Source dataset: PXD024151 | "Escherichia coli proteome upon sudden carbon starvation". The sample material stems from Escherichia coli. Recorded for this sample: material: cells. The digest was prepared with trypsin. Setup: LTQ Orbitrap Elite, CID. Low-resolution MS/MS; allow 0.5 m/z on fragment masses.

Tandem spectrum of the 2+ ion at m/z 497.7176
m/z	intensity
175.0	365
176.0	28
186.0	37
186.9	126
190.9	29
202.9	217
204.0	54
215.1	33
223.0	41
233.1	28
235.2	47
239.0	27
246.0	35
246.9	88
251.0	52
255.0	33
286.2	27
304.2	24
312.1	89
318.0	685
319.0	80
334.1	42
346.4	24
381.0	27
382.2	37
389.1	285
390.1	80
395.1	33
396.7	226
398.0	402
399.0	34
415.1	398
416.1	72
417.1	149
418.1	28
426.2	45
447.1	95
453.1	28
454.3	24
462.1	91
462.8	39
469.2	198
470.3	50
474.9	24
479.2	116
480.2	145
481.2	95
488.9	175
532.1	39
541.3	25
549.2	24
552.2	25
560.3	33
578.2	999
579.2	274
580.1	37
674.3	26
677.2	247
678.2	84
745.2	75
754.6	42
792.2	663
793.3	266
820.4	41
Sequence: AMDVYCHR, probability 0.99
Monoisotopic mass: 993.4161 Da
Matched intensity: 72%
Bonds covered: 7 of 7
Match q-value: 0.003
Protein match: Acetate kinase (ackA, P0A6A5)
Position in protein: 302-309
Protein's organism: Escherichia coli
Fragment annotation: a2 or y1 175.0, b2 202.9, y2 312.1, b3 318.0, a4 389.1, y6^2 396.7, y3-NH3 398.0, y3 415.1, y3 M+1 416.1, b4 417.1, b4 M+1 418.1, y7^2 462.1, prec-H2O^2 488.9, a5 552.2, y4 578.2, y4 M+1 579.2, y5 677.2, y5 M+1 678.2, y6 792.2, y6 M+1 793.3, b7 820.4